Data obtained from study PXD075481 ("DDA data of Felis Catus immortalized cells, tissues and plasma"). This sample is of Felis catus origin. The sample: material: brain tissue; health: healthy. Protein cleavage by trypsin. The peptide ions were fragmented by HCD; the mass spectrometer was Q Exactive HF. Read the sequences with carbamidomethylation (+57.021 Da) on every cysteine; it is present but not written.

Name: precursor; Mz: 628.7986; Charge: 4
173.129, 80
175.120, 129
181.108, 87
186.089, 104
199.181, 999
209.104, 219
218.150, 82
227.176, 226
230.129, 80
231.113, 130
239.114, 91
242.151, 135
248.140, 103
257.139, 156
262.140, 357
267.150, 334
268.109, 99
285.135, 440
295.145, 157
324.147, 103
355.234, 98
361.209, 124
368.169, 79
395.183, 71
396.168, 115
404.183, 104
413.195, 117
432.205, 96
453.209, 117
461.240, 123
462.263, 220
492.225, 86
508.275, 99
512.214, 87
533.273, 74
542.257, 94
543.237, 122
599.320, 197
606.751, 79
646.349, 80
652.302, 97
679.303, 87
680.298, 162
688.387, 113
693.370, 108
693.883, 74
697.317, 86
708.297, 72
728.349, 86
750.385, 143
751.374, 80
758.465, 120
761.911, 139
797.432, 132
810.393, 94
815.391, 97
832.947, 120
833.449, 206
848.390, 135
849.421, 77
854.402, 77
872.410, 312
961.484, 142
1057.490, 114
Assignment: LIQFHFHWGSSDGQGSEHTVDK [0.90]
Mods: none; Chemical formula: C112H158N32O35; Theoretical neutral mass: 2511.1567 Da; Precursor mass error: +3.4 ppm; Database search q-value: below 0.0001; From protein: Carbonic anhydrase (CA2, A0ABI7XXQ5); Measured neutral mass: 2511.165 Da
Peak annotations: y(3)(2+) at 181.108, a(2) at 199.181, b(2) at 227.176, y(2) at 262.140, b(3) at 355.234, y(3) at 361.209, int(QFH) at 413.195, int(FHF) at 432.205, int(HTVD) at 453.209, y(9)-17(2+) at 492.225, y(5) at 599.320, y(7) at 815.391, y(8)-18 at 854.402, y(8) at 872.410, y(10) at 1057.490